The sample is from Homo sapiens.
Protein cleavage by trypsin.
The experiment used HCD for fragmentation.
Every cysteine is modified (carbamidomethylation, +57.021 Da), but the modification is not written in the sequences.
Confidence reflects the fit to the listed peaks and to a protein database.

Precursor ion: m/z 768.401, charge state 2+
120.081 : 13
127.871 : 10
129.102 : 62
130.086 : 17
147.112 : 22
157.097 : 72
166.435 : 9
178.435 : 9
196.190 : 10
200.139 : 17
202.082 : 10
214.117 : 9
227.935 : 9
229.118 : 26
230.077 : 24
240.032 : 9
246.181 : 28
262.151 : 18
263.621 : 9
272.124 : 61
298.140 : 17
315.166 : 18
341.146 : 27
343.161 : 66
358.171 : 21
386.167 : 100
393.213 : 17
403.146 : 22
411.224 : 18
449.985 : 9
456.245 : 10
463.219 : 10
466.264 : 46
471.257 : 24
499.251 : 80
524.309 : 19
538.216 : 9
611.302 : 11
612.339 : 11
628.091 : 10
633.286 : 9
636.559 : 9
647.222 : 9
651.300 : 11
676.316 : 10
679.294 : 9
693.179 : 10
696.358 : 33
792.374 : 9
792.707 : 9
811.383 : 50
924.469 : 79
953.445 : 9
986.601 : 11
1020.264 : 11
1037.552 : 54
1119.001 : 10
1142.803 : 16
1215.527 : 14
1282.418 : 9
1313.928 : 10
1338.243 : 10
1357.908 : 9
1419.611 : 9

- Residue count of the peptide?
  Length: 13 residues.

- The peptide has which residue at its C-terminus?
  The residue is lysine (K).

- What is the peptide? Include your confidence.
  (+43.01)-LDNLLLDTEGYVK
Confidence: confident, 99%
Not ruled out: none close

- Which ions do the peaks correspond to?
  y1 +K = 147.112 | y2 +V = 246.181 | y4 +GY = 466.264 | y6 +TE = 696.358 | y7 +D = 811.383 | y8 +L = 924.469 | y9 +L = 1037.552 | b1 +(+43.01)-L = 157.097 | b2 +D = 272.124 | b3 +N = 386.167 | b4 +L = 499.251 | b5 +L = 612.339 | y1-17 = 130.086 | a1 = 129.102 | a3 = 358.171 | a4 = 471.257 | internal-DN-28 = 202.082 | internal-LD = 229.118 | internal-DN = 230.077 | internal-DNL = 343.161 | internal-DTEG = 403.146 | internal-DNLL = 456.245

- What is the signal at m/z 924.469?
  The signal at m/z 924.469 corresponds to y8, namely the last 8 residues (LDTEGYVK), charge 1+.

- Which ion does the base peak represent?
  The ion observed at m/z 386.167 is b3. It represents the first 3 residues (LDN), charge 1+.

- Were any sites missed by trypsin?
  No site was missed.

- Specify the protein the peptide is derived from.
  Serine/threonine-protein kinase N1 (PKN1, Q16512), residues 743 to 755.